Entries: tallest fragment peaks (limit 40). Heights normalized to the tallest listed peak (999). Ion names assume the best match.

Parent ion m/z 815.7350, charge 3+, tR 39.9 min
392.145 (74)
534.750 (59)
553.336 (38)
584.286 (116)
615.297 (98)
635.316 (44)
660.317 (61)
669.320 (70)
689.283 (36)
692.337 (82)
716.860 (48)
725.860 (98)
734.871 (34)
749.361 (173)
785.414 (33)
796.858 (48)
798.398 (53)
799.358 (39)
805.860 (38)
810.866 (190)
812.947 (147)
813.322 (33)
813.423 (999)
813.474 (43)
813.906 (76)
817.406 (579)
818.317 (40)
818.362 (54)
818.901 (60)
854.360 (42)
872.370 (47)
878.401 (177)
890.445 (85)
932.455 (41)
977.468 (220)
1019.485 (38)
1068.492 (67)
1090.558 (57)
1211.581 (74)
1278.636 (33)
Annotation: [(635.316, "y6"), (692.337, "y7 +G"), (749.361, "y8 +G"), (878.401, "y9 +E"), (977.468, "y10 +V"), (1090.558, "y11 +L"), (1278.636, "y13 +ST"), (872.370, "b9"), (1068.492, "b11 +PV"), (534.750, "b11++"), (584.286, "b12++ +V"), (734.871, "b15++ +STL"), (854.360, "b9-H2O"), (669.320, "b14-H2O++"), (725.860, "b15-H2O++"), (932.455, "b20-H2O++")]
Top hit: THEAASSTSPVVSTLVEGGATC[+57.0215]VGK (high)
PTMs: carbamidomethylation on C22
Precursor error: -0.9 ppm
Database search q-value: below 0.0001
Precursor neutral mass: 2444.183 Da
Stretches of unproven order: T1-S9, P10-V11, S13-T14, A20-K25

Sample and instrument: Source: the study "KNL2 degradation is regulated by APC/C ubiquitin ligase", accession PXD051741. The sample was taken from Arabidopsis thaliana. Conditions of this sample: extract: IgG bead affinity purification, in-gel tryptic digest. Protein digestion was performed with trypsin. Spectra were acquired on maXis.